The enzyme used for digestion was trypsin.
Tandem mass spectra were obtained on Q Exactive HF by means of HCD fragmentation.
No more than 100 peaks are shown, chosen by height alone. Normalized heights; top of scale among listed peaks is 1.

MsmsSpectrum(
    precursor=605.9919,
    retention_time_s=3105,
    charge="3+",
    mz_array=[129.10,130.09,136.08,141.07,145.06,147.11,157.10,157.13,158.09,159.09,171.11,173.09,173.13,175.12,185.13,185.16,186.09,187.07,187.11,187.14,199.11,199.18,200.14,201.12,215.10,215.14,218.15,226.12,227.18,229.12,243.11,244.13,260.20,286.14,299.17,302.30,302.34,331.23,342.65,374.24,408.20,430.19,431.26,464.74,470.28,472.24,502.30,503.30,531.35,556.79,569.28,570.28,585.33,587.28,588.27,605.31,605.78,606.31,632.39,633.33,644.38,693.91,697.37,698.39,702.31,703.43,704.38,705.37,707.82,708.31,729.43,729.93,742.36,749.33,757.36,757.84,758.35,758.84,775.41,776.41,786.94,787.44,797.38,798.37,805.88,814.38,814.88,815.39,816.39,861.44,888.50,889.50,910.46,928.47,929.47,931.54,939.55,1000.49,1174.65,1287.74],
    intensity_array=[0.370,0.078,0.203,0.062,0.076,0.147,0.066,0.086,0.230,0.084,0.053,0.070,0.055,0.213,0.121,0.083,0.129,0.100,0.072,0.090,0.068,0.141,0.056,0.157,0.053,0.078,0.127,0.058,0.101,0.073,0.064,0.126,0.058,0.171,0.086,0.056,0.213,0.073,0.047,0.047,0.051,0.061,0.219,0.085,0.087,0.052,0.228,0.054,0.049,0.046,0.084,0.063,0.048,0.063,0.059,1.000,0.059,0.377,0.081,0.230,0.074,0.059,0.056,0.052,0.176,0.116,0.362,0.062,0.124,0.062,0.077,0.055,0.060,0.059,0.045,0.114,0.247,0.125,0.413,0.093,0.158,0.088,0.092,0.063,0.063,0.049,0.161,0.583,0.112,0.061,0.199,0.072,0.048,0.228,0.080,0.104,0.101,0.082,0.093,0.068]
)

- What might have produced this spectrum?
  DDKGNTALILAAMAGNLK (98%)

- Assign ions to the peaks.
  129.10,y1-H2O
130.09,y1-NH3
147.11,y1
243.11,int. AGN
260.20,y2
342.65,b7-H2O++
374.24,y3
408.20,b8++
431.26,y4
464.74,b9++
502.30,y5
503.30,y5 isotope
556.79,b11++
633.33,y6
702.31,b7
704.38,y7
775.41,y8
776.41,y8 isotope
797.38,b8-H2O
798.37,b8-NH3
815.39,b8
816.39,b8 isotope
888.50,y9
889.50,y9 isotope
910.46,b9-H2O
928.47,b9
929.47,b9 isotope

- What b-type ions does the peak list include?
  b7, b8, b9 and b11.

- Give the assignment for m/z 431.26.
  m/z 431.26 is due to y4, that is, the last 4 residues (GNLK), charge 1+.

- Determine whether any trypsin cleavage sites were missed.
  1 (after K3).

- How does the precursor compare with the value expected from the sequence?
  The calculated m/z is 605.9926, so the error is -1.2 ppm.